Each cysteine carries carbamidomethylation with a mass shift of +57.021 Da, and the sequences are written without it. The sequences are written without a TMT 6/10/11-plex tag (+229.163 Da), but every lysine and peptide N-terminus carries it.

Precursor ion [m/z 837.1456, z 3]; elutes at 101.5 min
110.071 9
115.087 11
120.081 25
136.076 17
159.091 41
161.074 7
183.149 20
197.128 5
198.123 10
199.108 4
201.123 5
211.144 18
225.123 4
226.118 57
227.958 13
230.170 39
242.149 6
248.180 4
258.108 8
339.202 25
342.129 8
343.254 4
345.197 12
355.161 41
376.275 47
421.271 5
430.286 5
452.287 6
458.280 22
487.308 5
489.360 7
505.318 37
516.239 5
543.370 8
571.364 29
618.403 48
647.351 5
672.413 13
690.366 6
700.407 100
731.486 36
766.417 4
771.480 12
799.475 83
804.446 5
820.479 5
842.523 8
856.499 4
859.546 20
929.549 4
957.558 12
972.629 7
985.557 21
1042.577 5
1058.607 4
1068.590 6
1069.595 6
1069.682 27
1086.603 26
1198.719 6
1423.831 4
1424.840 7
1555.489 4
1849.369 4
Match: DLLEVWTPQEPIQLLEK (0.99)
Modified residues: only the fixed ones
Theoretical neutral mass: 2508.4245 Da
Error: -3.8 ppm
Intensity explained: 84%
Species: Drosophila melanogaster
Measured neutral mass: 2508.415 Da
Residues the ladder does not order: P8-Q9
Assigned peaks: b4 = 700.407; b5 = 799.475; internal-PQ = 226.118; y3 = 618.403; y1 = 376.275; Imm-W = 159.091; internal-PQE = 355.161; cleaved tag = 230.170; y2 = 505.318; y4 = 731.486; b3 = 571.364; y7 = 1069.682; b7 = 1086.603; internal-PIQ = 339.202; b2 = 458.280; b6 = 985.557; internal-PI-CO = 183.149; y5 = 859.546; internal-PI = 211.144; a4 = 672.413; a5 = 771.480; b1 = 345.197; a6 = 957.558; internal-PQ-CO = 198.123; y5-NH3 = 842.523; internal-QE = 258.108; a3 = 543.370; y10 M+1 = 1424.840; y6 = 972.629; internal-PIQL = 452.287; b7-H2O M+1 = 1069.595; internal-IQ = 242.149; b7-H2O = 1068.590; y8 = 1198.719; a2 = 430.286; y5-H2O^2 = 421.271; y2-H2O = 487.308; internal-TP = 199.108; y10 = 1423.831; a7 = 1058.607

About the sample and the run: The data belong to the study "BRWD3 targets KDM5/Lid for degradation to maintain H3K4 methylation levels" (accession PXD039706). Sample organism: Drosophila melanogaster. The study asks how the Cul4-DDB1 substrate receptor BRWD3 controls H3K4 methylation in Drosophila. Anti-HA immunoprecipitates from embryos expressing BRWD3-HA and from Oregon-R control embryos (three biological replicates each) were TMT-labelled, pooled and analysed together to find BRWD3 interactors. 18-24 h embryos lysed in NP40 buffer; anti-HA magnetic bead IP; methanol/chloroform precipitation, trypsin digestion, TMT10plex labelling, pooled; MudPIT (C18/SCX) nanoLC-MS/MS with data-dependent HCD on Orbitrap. Conditions of this sample: material: embryos; time: 18-24 h after egg laying; extract: anti-HA immunoprecipitation; mixed conditions: BRWD3-HA IP and Oregon-R control IP, 3 replicates each. Protease for the digest: trypsin. Instrument = Orbitrap Fusion; fragmentation = HCD.